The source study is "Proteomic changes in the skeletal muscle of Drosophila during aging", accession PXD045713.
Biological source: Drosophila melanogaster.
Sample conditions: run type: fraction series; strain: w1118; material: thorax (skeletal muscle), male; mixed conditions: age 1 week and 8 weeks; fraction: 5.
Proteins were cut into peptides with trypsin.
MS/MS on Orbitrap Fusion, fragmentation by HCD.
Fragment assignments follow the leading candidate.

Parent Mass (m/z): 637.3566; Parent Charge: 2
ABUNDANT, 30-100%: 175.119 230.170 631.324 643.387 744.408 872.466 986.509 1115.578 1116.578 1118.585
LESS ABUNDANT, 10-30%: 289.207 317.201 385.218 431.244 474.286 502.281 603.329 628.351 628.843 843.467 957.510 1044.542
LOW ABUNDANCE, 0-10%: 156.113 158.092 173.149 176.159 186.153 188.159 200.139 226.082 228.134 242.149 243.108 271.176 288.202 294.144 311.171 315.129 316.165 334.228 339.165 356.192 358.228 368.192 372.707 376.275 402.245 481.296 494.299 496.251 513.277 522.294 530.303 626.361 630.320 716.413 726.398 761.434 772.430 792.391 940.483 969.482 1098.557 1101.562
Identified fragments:
y1 +R: 175.119
y2 +I: 288.202
y3 +N: 402.245
y4 +Q: 530.303
y5 +L: 643.387
y6 +E: 772.430
y7 +A: 843.467
y8 +N: 957.510
b1 +[TMT6plex]-S: 317.201
b2 +N: 431.244
b3 +A: 502.281
b4 +E: 631.324
b5 +L: 744.408
b6 +Q: 872.466
b7 +N: 986.509
y1-NH3: 158.092
y2-NH3: 271.176
y3-NH3: 385.218
y4-NH3: 513.277
y5-NH3: 626.361
y8-NH3: 940.483
b5-H2O: 726.398
b7-NH3: 969.482
a1: 289.207
a3: 474.286
a4: 603.329
a5: 716.413
precursor-H2O++: 628.351
precursor-NH3++: 628.843
int. NI-CO: 200.139
int. NI: 228.134
int. LQ: 242.149
int. QN: 243.108
int. NAE: 315.129
int. LQN: 356.192
intact tag: 230.170
ID: [TMT6plex]-SNAELQNIR 0.99
Formula: C50[13C]4H93N16[15N]O18; Calculated monoisotopic mass: 1272.6989 Da; Precursor error: -0.2 ppm; Explained intensity: 65%; Bonds covered: 8 of 8; Neutral mass: 1272.699 Da